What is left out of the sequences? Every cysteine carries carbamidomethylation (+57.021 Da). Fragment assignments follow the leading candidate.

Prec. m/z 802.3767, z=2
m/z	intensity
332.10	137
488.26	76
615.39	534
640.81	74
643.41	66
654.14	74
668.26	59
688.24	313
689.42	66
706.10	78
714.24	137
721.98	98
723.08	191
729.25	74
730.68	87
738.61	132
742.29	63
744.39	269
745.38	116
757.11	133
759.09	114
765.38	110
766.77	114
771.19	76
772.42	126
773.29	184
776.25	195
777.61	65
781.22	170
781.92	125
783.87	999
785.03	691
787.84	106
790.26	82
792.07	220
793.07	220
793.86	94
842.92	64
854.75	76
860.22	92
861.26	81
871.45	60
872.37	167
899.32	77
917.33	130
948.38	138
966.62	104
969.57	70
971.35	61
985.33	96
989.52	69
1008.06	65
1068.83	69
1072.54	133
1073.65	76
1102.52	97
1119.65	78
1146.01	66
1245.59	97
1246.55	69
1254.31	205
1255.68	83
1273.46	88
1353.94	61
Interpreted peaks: y3 +NAK = 332.10; y6 +PSV = 615.39; y7 +E = 744.39; y8 +Q = 872.37; y9 +L = 985.33; y10 +S = 1072.54; b8 = 860.22; b9 +E = 989.52; b7-18 = 714.24; b9-18 = 971.35; y7 iso1 = 745.38; y10 iso1 = 1073.65
Best match: ESEDASLQEPSVNAK
Probability correct: 90%
Runners-up: none close
Calculated mass: 1602.7373 Da; Mass error: +1.0 ppm; Bond coverage: 6 of 14; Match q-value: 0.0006; Source protein: Biotin carboxyl carrier protein of acetyl-CoA carboxylase (KP509_05G040000, A0A8T2UL49); Position in protein: 83-97; Protein's organism: Ceratopteris richardii; Precursor neutral mass: 1602.739 Da; Residues whose order the peaks leave open: E1-A5, P10-V12, N13-K15

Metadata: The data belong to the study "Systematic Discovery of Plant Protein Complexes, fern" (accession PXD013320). The sample was taken from Ceratopteris richardii. Sample conditions: run type: fraction series; material: frond extract; extract: native extract, size exclusion chromatography. The peptides come from proteins digested with trypsin. Mass spectrometer: Orbitrap Fusion. Fragments were measured at unit resolution, so match them within 0.5 m/z.